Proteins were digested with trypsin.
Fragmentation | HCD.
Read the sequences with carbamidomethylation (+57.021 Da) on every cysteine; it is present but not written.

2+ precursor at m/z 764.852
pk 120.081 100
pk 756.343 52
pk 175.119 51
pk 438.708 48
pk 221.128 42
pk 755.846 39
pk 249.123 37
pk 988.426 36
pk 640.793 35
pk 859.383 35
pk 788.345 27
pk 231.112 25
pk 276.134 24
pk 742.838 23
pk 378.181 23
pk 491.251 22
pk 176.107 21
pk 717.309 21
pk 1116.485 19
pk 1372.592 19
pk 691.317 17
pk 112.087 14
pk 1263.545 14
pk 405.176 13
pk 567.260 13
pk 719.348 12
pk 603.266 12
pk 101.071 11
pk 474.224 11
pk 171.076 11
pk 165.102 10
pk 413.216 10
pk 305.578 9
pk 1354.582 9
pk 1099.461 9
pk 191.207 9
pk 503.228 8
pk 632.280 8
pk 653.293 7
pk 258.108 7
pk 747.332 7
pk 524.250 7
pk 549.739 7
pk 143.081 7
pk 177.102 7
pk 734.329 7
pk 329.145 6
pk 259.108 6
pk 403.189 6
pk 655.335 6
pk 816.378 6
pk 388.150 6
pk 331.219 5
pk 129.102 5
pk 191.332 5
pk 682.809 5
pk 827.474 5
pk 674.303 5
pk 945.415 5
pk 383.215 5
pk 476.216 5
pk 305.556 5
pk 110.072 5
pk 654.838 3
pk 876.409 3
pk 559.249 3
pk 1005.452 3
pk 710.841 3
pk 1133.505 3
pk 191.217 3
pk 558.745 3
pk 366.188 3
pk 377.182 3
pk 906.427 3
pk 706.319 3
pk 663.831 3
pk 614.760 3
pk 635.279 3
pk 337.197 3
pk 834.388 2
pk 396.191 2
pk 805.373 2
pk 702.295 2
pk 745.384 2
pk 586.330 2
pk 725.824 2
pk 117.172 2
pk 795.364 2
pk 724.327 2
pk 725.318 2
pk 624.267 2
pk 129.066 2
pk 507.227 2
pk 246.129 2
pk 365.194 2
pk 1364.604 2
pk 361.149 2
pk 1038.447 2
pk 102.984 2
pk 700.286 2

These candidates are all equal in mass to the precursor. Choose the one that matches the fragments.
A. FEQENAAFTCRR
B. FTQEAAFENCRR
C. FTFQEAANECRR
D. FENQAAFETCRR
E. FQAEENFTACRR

The peptide is FTFQEAANECRR (C). Series b and y, matched ions: 7 for A, 11 for B, 22 for C, 6 for D and 8 for E.

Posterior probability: 99%
Peak identities:
101.07	immonium Q
112.09	immonium R-17
120.08	immonium F
143.08	internal-AA
175.12	y1
221.13	a2
231.11	b2-18
249.12	b2
258.11	internal-QE
276.13	internal-FQ
329.15	internal-QEA
331.22	y2
377.18	internal-TFQ
378.18	b3-18
396.19	b3
403.19	y6^2+
405.18	internal-FQE
438.71	y7^2+
474.22	y3-17
476.22	internal-FQEA
491.25	y3
503.23	y8^2+
507.23	b4-17
524.25	b4
558.75	y9-17^2+
559.25	y9-17^2+ 13C
567.26	y9^2+
603.27	y4-17
632.28	y10-17^2+
635.28	b5-18
640.79	y10^2+
653.29	b5
682.81	y11-17^2+
691.32	y11^2+
706.32	b6-18
717.31	y5-17
724.33	b6
734.33	y5
755.85	prec-18^2+
756.34	prec-17^2+
788.35	y6-17
795.36	b7
805.37	y6
859.38	y7-17
876.41	y7
988.43	y8-17
1005.45	y8
1038.45	b9
1116.49	y9-17
1133.51	y9
1263.55	y10-17
1354.58	b11
1364.60	y11-17